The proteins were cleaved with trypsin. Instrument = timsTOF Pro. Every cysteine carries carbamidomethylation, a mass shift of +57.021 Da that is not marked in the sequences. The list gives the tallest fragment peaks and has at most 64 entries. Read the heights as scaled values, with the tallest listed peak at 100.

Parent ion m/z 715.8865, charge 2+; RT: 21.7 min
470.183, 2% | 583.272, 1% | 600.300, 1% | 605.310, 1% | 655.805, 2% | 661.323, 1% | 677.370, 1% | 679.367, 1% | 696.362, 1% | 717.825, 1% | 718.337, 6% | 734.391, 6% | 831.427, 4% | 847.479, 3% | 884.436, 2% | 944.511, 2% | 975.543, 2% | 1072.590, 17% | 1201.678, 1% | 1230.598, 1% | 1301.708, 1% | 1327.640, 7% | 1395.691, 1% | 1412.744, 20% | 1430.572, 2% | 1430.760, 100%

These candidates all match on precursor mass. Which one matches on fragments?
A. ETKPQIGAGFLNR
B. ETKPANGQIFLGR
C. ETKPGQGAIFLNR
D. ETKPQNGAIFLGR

Option A. Matched ions (b and y): 6 for A, 3 for B, 3 for C and 4 for D.

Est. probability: 0.99
Identified fragments: 677.370 -> y6, 679.367 -> b6-H2O, 734.391 -> y7, 847.479 -> y8, 975.543 -> y9, 1072.590 -> y10, 1301.708 -> y12